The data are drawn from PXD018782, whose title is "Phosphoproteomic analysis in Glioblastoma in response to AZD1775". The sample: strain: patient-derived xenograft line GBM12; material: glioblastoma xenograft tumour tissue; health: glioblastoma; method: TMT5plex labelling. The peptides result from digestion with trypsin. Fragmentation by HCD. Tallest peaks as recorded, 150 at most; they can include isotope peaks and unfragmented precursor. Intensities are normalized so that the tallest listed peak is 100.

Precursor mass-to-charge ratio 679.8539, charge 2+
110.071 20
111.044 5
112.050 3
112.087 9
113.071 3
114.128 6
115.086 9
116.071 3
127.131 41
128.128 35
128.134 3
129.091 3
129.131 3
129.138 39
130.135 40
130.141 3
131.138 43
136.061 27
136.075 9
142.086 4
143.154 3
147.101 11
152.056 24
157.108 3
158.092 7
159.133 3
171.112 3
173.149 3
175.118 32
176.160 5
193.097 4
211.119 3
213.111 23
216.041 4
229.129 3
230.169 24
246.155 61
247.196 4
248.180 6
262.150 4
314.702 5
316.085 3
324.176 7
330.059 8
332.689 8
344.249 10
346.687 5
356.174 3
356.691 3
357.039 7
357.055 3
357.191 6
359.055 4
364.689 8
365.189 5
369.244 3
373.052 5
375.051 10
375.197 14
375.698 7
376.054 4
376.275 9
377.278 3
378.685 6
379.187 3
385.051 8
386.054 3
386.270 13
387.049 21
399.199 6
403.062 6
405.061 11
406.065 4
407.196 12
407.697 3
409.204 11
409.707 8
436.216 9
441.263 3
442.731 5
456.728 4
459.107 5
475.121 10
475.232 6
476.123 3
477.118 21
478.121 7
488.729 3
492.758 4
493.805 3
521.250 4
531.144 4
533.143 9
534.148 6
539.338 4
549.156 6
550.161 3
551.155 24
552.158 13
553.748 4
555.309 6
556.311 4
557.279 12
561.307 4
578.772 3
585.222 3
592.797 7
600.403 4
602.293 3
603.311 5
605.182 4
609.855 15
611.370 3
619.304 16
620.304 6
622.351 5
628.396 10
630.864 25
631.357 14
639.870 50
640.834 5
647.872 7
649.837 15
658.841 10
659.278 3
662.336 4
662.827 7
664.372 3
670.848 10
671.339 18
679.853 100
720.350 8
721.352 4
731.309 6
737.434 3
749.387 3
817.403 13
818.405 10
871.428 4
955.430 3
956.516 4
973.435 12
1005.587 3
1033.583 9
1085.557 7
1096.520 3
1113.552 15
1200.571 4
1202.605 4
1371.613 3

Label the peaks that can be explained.
175.118,y1 +R
246.155,y2 +A
375.197,y3 +E
731.309,y5 +Y[+79.9663]I
973.435,y7 +IE
386.270,b1 +[+229.1629]-R
628.396,b3 +IE
871.428,b4 +Y[+79.9663]
436.216,b4^2
492.758,b5^2 +I
1113.552,b6 +E
557.279,b6^2
592.797,b7^2 +A
157.108,y1-18
158.092,y1-17
229.129,y2-17
357.191,y3-18
955.430,y7-18
611.370,b3-17
1096.520,b6-17
600.403,a3
1085.557,a6
630.864,precursor-98^2
670.848,precursor-18^2
671.339,precursor-17^2
679.853,precursor^2
112.087,imm R-17
136.075,imm Y
216.041,imm Y(ph)
230.169,tag ion
127.131,reporter ion
128.128,reporter ion
128.134,reporter ion
129.131,reporter ion
129.138,reporter ion
130.135,reporter ion
130.141,reporter ion
131.138,reporter ion

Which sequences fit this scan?
[+229.1629]-RIEY[+79.9663]IEAR
Match confidence: 0.99